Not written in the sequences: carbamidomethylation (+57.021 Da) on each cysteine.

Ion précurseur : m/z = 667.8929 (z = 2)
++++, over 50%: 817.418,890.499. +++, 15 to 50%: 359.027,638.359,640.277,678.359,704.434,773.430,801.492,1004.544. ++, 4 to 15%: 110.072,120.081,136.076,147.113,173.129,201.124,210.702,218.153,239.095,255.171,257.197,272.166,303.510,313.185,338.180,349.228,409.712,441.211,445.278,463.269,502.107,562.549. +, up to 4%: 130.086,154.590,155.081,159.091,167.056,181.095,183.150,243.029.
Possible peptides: {"[+27.9949]-LIAHAGSLVNLAK": "highly likely, 90%"}
PTMs: formylation on the N-terminus | Error: -0.4 ppm | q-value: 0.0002 | Residues whose order the peaks leave open: L1-I2, A3-H4, G6-S7, L8-V9
Fragment ions: 147.11 y1+ +K; 218.15 y2+ +A; 445.28 y4+ +NL; 801.49 y8+; 255.17 b2+ +[+27.9949]-LI; 463.27 b4+ +AH; 678.36 b7+ +AGS; 890.50 b9+ +LV; 1004.54 b10+ +N; 130.09 y1-NH3+; 201.12 y2-NH3+; 773.43 b8-H2O+; 110.07 imm(H)

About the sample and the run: Origin (species): Chlamydomonas reinhardtii. Recorded for this sample: material: cells, membrane-enriched pellet; treatment: UV-B; time: 16 h; medium: High Salt Medium. The protein sample was treated with trypsin for digestion. For these measurements the instrument was Q Exactive HF.